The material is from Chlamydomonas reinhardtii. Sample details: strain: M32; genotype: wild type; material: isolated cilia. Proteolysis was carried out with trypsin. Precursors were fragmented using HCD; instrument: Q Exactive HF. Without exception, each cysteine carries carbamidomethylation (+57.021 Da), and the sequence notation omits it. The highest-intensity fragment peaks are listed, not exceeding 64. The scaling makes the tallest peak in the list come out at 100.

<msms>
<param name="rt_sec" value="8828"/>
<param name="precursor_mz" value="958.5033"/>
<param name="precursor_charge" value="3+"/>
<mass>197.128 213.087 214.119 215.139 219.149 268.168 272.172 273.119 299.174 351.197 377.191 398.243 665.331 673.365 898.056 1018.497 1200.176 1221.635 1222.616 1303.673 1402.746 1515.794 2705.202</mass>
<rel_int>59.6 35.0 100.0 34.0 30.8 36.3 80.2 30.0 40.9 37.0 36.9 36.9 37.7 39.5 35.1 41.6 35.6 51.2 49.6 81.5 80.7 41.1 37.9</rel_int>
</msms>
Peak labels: {"214.119": "b3", "665.331": "b8", "1018.497": "y8", "1221.635": "b14", "1303.673": "y11", "1402.746": "y12", "1515.794": "y13"}
Proposed peptide: AAALGSGHVTVGEAHLVTALACIQLEER
Confidence: very likely
Other contenders: none
Mods: only the fixed ones
Formula: C123H205N37O40S
Calculated mass: 2872.4865 Da
Intensity explained: 40%
Bond coverage: 7 of 27
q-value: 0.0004
From protein: Subunit of axonemal inner dynein (p38, A4PET3)
Neutral mass: 2872.488 Da
Order not shown by the fragments: L4-H8, V9-A14, T18-L20, A21-R28